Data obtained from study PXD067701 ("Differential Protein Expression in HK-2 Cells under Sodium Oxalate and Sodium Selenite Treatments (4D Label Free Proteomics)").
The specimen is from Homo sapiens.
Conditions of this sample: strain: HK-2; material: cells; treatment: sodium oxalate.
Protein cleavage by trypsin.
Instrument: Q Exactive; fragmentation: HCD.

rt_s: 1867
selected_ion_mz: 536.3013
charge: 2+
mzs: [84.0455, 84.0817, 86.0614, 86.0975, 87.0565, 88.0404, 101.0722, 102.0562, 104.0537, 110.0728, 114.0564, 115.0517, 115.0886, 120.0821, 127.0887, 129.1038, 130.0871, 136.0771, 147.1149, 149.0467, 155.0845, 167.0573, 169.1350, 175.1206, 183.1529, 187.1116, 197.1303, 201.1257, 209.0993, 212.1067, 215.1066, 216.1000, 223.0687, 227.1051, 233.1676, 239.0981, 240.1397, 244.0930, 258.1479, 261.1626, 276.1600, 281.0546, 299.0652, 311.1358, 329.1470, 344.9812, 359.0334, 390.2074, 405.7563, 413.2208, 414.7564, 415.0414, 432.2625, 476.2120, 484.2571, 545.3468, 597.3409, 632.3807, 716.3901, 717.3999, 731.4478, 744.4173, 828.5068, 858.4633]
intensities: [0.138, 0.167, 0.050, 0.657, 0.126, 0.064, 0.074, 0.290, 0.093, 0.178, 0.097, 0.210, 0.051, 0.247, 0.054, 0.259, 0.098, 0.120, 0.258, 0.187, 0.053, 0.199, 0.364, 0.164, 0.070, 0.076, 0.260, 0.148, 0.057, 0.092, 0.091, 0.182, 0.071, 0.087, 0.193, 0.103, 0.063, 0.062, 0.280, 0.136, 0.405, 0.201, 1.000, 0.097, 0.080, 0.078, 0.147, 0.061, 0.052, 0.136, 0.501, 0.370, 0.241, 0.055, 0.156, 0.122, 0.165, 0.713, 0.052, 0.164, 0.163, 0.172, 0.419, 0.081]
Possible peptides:
1) GGEPVSLGSLR (prob. 99%)
Monoisotopic mass: 1070.5720 Da
Mass error: +14.9 ppm
Share of listed intensity explained: 37%
Protein match: Glutathione peroxidase 1 (GPX1, P07203)
Protein positions: 26-36
Taxon: Homo sapiens
Specificity: one end was not made by the enzyme
Residues whose order the peaks leave open: G8-L10
Assignments:
- imm(E-18), 84.0455
- imm(L/I), 86.0975
- a2, 87.0565
- imm(E), 102.0562
- b2, 115.0517
- y1, 175.1206
- a3, 216.1000
- int. SLG-18, 240.1397
- b3, 244.0930
- int. SLG, 258.1479
- y8(2+), 414.7564
- y4, 432.2625
- y5, 545.3468
- y6, 632.3807
- y7, 731.4478
- y8, 828.5068